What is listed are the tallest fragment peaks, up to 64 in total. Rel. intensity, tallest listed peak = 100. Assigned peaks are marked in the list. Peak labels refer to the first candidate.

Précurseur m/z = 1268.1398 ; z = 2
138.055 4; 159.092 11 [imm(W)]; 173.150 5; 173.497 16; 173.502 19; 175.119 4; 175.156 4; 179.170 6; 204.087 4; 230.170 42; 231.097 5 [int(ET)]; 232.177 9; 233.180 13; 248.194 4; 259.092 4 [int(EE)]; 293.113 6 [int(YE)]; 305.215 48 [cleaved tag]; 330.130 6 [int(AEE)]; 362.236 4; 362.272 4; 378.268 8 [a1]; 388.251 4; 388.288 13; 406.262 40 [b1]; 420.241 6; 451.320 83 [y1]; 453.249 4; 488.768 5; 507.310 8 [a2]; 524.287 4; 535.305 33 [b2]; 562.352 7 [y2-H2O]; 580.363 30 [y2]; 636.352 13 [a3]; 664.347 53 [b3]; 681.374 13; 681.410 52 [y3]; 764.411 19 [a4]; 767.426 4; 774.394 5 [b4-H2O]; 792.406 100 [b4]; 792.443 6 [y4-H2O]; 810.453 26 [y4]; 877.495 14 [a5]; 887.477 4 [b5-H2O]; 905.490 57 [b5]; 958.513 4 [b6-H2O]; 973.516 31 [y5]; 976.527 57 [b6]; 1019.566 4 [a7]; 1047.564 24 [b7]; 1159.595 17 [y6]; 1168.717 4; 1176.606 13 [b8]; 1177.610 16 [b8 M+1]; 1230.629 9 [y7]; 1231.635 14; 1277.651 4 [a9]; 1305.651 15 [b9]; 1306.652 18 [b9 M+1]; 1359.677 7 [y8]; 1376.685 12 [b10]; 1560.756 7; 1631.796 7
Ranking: {"[TMTpro]-TEEQIAAEEAWYETEK[TMTpro]": 0.99}
PTMs: a TMTpro tag on the N-terminus and a TMTpro tag on K16 | Monoisotopic mass: 2534.2674 Da | Matched intensity: 79% | Bond coverage: 15 of 15 | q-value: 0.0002 | Neutral mass: 2534.265 Da | Order not shown by the fragments: none

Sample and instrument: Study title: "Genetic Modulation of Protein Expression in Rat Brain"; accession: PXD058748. Species of origin: Rattus norvegicus. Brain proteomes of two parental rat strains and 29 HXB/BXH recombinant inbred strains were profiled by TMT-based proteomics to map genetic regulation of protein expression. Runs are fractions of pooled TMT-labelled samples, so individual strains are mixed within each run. Recorded for this sample: material: whole brain. The sample was digested using trypsin. Spectra from Orbitrap Fusion, fragmentation method HCD.